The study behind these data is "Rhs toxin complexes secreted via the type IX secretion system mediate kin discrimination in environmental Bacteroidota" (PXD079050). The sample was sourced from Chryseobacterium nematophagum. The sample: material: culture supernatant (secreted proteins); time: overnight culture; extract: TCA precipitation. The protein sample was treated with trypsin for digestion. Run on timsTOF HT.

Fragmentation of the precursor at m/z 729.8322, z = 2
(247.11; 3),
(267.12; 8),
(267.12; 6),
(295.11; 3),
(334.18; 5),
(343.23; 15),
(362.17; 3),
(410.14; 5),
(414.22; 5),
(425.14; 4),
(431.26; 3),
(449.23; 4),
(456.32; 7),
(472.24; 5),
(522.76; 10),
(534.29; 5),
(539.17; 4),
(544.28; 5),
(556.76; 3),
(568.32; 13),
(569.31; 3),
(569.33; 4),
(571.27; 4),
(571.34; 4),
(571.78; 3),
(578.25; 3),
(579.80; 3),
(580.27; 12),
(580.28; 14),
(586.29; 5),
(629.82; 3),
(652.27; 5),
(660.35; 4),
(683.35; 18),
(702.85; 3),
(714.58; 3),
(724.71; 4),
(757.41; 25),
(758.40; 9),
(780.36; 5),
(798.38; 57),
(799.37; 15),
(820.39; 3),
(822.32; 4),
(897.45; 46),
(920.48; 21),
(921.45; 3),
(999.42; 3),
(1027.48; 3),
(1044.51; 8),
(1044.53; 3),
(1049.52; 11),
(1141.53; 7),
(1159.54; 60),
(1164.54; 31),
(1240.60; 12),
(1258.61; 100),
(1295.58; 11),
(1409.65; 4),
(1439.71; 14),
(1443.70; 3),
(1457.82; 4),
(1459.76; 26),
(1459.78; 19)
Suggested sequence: YMDEYGEDIPVK
ID confidence: 0.99
Modified residues: none
Precursor error: +7.8 ppm
Matched intensity: 20%
Bond coverage: 8 of 11
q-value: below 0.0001
From protein: Dihydroorotase (D1632_04450, A0A3M7LFV7)
Neutral mass: 1457.650 Da
Order taken from the database: G6-E7, P10-K12
Ions assigned: {"267.12": "a2", "295.11": "b2", "343.23": "y3", "410.14": "b3", "456.32": "y4", "539.17": "b4", "571.34": "y5", "757.41": "y7", "920.48": "y8", "1049.52": "y9", "1164.54": "y10", "1295.58": "y11"}